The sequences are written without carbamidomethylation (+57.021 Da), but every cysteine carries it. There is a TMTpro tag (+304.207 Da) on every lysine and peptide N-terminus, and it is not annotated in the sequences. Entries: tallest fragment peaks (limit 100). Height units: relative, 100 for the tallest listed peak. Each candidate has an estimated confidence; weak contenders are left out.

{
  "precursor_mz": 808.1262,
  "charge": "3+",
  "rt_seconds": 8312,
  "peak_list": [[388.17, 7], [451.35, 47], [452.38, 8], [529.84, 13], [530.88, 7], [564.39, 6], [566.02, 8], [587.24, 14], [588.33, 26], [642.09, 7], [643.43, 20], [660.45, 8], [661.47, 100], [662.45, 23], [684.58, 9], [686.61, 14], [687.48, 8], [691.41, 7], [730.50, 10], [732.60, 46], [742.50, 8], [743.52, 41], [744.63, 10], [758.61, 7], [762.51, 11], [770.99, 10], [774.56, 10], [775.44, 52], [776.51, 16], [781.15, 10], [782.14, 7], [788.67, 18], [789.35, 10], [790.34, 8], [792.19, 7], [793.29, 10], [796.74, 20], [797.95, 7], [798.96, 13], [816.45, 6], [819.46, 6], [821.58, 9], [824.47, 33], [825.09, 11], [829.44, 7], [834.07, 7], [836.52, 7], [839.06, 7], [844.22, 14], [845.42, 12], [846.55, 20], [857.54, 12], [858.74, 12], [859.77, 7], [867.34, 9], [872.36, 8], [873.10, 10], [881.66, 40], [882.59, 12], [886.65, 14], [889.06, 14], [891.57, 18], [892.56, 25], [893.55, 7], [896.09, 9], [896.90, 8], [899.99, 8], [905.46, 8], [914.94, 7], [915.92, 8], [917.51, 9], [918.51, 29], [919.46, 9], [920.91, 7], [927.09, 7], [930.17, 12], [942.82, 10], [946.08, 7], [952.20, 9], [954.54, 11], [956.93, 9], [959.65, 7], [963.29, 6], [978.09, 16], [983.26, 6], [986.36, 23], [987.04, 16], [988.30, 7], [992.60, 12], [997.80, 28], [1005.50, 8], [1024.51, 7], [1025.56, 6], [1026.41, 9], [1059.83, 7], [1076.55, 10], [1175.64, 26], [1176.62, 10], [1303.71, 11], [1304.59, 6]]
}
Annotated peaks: y1 451.35, y1 isotope 452.38, b9-H2O++ 529.84, y2 564.39, b10++ 588.33, y3-H2O or b11-H2O++ 643.43, y3 661.47, y3 isotope 662.45, b4 691.41, b12++ 732.60, y4 775.44, y4 isotope 776.51, b6 819.46, b14++ 824.47, y5 846.55, b15++ 881.66, b7 918.51, b7 isotope 919.46, b16++ 930.17, y6 959.65, b8 1005.50, b9 1076.55, b10 1175.64, b10 isotope 1176.62, b11 1303.71, b11 isotope 1304.59
Sequence: DLSAGAVSAVQCIANPIK (very high)
PTMs: only the fixed ones
Theoretical neutral mass: 2421.3547 Da
Mass error: +0.9 ppm
Bonds covered: 13 of 17
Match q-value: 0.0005
Stretches of unproven order: D1-A4, G5-A6

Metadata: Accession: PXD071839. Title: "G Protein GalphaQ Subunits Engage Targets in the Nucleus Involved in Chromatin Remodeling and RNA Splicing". The sample originates from Homo sapiens. Experimental condition: strain: HEK293A; material: cells; extract: streptavidin pulldown of biotinylated proteins; multiplexed conditions: Galphaq(Q209L)-TurboID, Galphaq(wild type)-TurboID, TurboID-CaaX control. Digest: trypsin. The instrument was Orbitrap Fusion, and the fragmentation method was CID. The fragment scans are low resolution (about ±0.5 m/z).